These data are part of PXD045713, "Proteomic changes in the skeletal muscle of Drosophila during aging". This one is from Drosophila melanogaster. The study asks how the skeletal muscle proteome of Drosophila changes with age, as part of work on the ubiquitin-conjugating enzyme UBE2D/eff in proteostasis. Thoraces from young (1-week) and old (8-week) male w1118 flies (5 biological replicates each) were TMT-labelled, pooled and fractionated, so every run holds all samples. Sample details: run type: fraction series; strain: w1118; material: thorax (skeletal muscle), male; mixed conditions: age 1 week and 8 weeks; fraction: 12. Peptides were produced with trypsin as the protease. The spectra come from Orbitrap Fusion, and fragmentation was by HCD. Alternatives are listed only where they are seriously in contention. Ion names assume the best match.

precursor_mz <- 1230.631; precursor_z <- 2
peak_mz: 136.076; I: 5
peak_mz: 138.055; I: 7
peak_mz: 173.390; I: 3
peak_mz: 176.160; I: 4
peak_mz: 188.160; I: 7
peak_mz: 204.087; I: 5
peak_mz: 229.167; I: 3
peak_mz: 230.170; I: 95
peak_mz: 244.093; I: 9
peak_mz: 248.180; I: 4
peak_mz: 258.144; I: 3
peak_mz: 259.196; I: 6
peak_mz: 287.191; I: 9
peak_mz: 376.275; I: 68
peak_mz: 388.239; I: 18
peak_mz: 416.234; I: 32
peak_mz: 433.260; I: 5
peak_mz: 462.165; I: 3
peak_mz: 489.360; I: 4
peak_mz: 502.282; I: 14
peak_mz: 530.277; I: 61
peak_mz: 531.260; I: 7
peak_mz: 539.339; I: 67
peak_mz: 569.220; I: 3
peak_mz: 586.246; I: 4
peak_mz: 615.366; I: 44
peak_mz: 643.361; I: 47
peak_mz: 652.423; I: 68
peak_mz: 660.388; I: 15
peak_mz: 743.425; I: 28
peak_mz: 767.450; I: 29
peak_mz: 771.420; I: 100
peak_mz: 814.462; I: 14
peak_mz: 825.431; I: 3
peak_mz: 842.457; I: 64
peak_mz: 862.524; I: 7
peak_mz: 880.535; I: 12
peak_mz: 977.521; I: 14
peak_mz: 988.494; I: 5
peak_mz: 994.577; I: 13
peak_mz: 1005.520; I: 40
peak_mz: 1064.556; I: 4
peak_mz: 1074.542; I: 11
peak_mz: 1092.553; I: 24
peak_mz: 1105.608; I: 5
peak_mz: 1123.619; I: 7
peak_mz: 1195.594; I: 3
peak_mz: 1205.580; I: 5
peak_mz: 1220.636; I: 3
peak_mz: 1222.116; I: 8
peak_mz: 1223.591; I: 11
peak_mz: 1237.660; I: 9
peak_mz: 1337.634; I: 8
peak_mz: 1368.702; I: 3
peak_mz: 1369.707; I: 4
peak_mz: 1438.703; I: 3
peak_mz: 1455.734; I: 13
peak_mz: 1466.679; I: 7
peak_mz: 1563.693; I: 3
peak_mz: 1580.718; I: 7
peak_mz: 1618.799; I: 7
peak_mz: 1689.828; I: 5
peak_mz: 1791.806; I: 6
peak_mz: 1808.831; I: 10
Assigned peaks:
136.076: imm(Y)
230.170: intact tag
244.093: int. EN
259.196: a1
287.191: b1
376.275: y1
388.239: a2
416.234: b2
462.165: int. SMNE
502.282: a3
530.277: b3
539.339: y2
615.366: a4
643.361: b4
652.423: y3
743.425: a5
767.450: y4
771.420: b5
814.462: a6
825.431: b6-NH3
842.457: b6
862.524: y5-H2O
880.535: y5
977.521: a7
988.494: b7-NH3
994.577: y6
1005.520: b7
1064.556: a8
1074.542: b8-H2O
1092.553: b8
1105.608: y7-H2O
1123.619: y7
1195.594: a9
1205.580: b9-H2O
1220.636: y8-NH3
1222.116: precursor-NH3 2+
1223.591: b9
1237.660: y8
1337.634: b10
1368.702: y9
1369.707: y9 13C
1438.703: y10-NH3
1455.734: y10
1466.679: b11
1563.693: b12-NH3
1580.718: b12
1618.799: y11
1689.828: y12
1791.806: b14-NH3
1808.831: b14
First choice: (+229.16)-GENLQAYSMNENLDIYK(+229.16) 0.99
Modifications: a TMT 6/10/11-plex tag on the N-terminus and a TMT 6/10/11-plex tag on K17
Molecular formula: C102[13C]8H172N24[15N]2O35S
Theoretical neutral mass: 2459.2408 Da
Matched intensity: 93%
Cleavages seen: 16 of 16
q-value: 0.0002
From protein: Chitinase-like protein Idgf2 (Idgf2, Q9V3D4)
Residues: 65-81
Species: Drosophila melanogaster
Measured neutral mass: 2459.247 Da